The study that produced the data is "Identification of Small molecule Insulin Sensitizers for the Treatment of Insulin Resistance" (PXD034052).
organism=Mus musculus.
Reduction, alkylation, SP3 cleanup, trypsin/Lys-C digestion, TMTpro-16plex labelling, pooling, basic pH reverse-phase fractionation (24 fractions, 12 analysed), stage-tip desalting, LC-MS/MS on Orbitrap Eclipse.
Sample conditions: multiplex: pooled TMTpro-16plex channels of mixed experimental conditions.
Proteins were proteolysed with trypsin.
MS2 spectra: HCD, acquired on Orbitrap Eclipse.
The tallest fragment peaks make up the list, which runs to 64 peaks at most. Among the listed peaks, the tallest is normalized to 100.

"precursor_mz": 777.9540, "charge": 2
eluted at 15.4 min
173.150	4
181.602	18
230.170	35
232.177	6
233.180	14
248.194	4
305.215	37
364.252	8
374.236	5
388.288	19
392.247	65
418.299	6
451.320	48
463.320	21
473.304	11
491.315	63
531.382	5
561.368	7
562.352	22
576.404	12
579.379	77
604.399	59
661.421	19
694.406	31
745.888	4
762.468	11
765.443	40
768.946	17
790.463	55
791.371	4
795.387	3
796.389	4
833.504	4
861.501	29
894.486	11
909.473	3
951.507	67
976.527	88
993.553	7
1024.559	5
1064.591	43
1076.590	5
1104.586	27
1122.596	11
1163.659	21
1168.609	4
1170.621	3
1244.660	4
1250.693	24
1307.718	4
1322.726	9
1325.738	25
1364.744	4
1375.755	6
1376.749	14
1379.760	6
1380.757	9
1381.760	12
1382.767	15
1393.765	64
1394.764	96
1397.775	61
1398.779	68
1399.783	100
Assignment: [+304.2071]-SVLGEADQK[+304.2071], 99%
Modified residues: a TMTpro tag on the N-terminus and a TMTpro tag on K9; Monoisotopic mass: 1553.8910 Da; Error: +1.6 ppm; Matched intensity: 57%; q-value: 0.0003; Taxon: Mus musculus; Residues the ladder does not order: none
What each peak is: y1 (451.320); y2 (579.379); y3 (694.406); y4 (765.443); y5 (894.486); y6 (951.507); y7 (1064.591); y8 (1163.659); b1 (392.247); b2 (491.315); b3 (604.399); b4 (661.421); b5 (790.463); b6 (861.501); b7 (976.527); b8 (1104.586); y2-H2O (561.368); y2-NH3 (562.352); b2-H2O (473.304); a1 (364.252); a2 (463.320); a3 (576.404); a5 (762.468); a6 (833.504); a8 (1076.590); precursor-H2O++ (768.946); intact tag (305.215)